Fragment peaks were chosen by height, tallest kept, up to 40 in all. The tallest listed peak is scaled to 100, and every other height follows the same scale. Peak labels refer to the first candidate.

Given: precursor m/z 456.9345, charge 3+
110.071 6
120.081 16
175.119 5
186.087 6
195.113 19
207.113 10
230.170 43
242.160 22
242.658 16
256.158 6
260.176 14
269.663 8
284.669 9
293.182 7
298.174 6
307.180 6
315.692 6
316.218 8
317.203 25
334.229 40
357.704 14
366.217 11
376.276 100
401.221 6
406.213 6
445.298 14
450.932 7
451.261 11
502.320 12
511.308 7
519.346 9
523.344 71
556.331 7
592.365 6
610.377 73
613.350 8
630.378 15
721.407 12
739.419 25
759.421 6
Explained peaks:
imm F	120.081
int GQ	186.087
tag ion	230.170
b3-18^2	242.658
b4-17^2	307.180
b4^2	315.692
y1	376.276
b2	445.298
prec-18^3	450.932
prec-17^3	451.261
b3	502.320
y2	523.344
y3-18	592.365
y3	610.377
b4-17	613.350
b4	630.378
y4-18	721.407
y4	739.419
b5	759.421
Interpretation: SK(tmt)GQESFK(tmt)
Probability correct: 99%
Modifications: a TMT 6/10/11-plex tag on K2 and a TMT 6/10/11-plex tag on K8; Formula: C55[13C]8H103N13[15N]2O18; Precursor mass error: +0.2 ppm; Protein's organism: Homo sapiens; Order not shown by the fragments: S1-K2

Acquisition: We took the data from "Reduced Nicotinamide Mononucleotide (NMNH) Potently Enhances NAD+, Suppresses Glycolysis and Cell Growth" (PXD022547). The analysed material came from Homo sapiens. The digestion used trypsin. Spectra were recorded on Orbitrap Fusion Lumos using HCD fragmentation.